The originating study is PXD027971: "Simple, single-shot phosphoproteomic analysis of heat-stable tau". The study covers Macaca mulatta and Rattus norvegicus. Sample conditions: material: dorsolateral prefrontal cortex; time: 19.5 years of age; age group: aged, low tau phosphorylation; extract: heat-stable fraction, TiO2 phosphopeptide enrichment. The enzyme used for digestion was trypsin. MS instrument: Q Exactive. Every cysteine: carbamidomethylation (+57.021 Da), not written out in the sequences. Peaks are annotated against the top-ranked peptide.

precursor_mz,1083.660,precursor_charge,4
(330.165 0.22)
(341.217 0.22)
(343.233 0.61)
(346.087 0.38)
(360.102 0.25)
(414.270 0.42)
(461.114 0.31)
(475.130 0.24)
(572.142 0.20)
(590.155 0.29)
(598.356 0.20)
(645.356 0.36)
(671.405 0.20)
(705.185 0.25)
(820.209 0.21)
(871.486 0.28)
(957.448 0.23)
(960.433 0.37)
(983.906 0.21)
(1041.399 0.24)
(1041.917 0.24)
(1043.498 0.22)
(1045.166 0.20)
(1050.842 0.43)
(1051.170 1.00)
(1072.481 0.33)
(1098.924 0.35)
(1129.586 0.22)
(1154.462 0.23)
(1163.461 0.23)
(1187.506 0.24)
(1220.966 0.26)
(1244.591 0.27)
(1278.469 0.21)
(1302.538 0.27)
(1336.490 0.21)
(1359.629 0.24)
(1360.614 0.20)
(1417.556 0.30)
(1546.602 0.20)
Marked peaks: y3 343.233, y4 414.270, y6 671.405, y8 871.486, y10 1129.586, y11 1244.591, y12 1359.629, y17++ 983.906, y19++ 1098.924, y20++ 1163.461, y21++ 1220.966, y22++ 1278.469, b6 598.356, b9 957.448, b10 1072.481, b11 1187.506, b12 1302.538, b13 1417.556, b14 1546.602, y20-H2O++ 1154.462, int. DDD 346.087, int. DED 360.102, int. DDDD 461.114, int. DEDD 475.130
Matches:
1. VKLAADEDDDDDDEDDDDEDDDDDDFDDEEAEEKAPVK, 99%
Mods: none; Calculated monoisotopic mass: 4330.5960 Da; Intensity explained: 58%; Observed mass: 4330.611 Da